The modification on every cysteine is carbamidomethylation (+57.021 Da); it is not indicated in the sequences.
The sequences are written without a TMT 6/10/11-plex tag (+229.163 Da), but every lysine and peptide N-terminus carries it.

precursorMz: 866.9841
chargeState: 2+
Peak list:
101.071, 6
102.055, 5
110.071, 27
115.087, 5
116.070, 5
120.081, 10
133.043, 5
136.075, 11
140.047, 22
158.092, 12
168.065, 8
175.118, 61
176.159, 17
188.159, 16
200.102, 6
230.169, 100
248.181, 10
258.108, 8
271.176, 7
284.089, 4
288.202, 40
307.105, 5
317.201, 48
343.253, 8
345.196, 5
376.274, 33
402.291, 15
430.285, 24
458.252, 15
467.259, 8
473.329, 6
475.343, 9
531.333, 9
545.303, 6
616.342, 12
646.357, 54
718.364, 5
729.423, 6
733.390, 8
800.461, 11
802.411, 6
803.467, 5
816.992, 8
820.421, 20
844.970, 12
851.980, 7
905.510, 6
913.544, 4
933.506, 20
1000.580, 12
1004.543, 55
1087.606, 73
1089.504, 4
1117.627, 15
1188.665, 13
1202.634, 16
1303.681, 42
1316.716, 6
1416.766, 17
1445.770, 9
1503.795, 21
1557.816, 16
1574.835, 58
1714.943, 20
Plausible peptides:
1. SITDSSLALAQELR | high, 99%
Calculated mass: 1731.9570 Da
Precursor error: -1.9 ppm
Explained intensity: 66%
Species: Nematostella vectensis
Observed mass: 1731.954 Da
Annotated peaks:
m/z 101.071: imm Q
m/z 102.055: imm E
m/z 158.092: y1-NH3
m/z 175.118: y1
m/z 200.102: internal AQ
m/z 230.169: tag ion
m/z 258.108: internal QE
m/z 271.176: y2-NH3
m/z 288.202: y2
m/z 317.201: b1
m/z 402.291: a2
m/z 430.285: b2
m/z 531.333: b3
m/z 545.303: y4
m/z 616.342: y5
m/z 646.357: b4
m/z 729.423: y6
m/z 733.390: b5
m/z 800.461: y7
m/z 802.411: b6-H2O
m/z 820.421: b6
m/z 905.510: a7
m/z 913.544: y8
m/z 933.506: b7
m/z 1000.580: y9
m/z 1004.543: b8
m/z 1087.606: y10
m/z 1117.627: b9
m/z 1188.665: b10
m/z 1202.634: y11
m/z 1303.681: y12
m/z 1316.716: b11
m/z 1416.766: y13
m/z 1445.770: b12

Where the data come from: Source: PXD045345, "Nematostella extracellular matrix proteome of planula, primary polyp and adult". Organism: Nematostella vectensis. Sample details: material: decellularized mesoglea (extracellular matrix). Proteins were cut into peptides with trypsin. The spectra were recorded on Q Exactive.